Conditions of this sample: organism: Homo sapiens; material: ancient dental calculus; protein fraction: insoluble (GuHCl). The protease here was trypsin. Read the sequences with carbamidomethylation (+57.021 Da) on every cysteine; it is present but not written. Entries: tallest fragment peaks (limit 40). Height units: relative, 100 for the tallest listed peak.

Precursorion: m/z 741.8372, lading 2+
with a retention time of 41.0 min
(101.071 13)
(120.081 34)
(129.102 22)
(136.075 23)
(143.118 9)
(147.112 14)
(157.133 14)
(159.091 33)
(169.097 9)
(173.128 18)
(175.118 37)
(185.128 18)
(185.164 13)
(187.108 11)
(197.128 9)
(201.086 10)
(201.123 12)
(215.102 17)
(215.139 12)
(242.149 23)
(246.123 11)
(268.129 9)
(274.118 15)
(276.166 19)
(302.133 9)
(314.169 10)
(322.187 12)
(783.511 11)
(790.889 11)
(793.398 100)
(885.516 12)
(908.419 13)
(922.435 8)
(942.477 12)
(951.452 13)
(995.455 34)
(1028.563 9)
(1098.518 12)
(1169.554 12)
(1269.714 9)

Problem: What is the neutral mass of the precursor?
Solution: Taking the proton mass 1.00728 off the m/z and then multiplying by 2 gives 1481.660 Da.

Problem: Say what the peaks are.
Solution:
136.075 imm Y
159.091 imm W
175.118 y1
187.108 a2
215.102 b2
302.133 b3
793.398 y6
908.419 y7
995.455 y8

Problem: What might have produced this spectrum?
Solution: VDSWSDPYATWR (prob. 99%)